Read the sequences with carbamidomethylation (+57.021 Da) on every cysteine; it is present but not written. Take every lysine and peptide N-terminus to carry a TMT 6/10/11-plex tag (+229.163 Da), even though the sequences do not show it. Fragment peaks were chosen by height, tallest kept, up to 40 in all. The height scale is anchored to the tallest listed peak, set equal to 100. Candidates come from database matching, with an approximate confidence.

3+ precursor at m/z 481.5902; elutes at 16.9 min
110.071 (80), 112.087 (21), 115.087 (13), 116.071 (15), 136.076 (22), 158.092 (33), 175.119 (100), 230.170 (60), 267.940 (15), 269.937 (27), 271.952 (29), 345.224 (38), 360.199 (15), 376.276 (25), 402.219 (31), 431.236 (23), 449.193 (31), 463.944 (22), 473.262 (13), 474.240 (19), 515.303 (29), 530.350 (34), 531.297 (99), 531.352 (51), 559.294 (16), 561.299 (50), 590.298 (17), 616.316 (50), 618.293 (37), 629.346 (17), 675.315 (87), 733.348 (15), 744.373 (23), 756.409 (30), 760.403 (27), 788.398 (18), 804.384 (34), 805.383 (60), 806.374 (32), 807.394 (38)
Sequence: ATEPAGAGGAAGQR
Estimated confidence: 99%
Alternatives: none in contention
PTMs: only the fixed ones; Chemical formula: C56[13C]4H100N19[15N]O21; Precursor mass error: +0.8 ppm; Bonds covered: 8 of 13; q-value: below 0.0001; Protein's organism: Mus musculus; Measured neutral mass: 1441.749 Da
What each peak is: 175.119 y1; 360.199 y3; 431.236 y4; 559.294 y6; 616.316 y7; 744.373 y9; 531.297 b3; 756.409 b6; 158.092 y1-NH3; 112.087 imm(R-NH3); 230.170 tag ion
Likely interfering peptide: GDSEGLR, 2+, precursor 481.76. Ions: 345.224 y3; 402.219 b2; 561.299 y5; 618.293 b4; 675.315 b5; 788.398 b6

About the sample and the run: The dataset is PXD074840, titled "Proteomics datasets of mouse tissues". This sample is of Mus musculus origin. Sample conditions: strain: C57BL/6N; sex: male and female mixed in TMT set. The peptides come from proteins digested with trypsin. Acquisition: HCD on Orbitrap Exploris 240.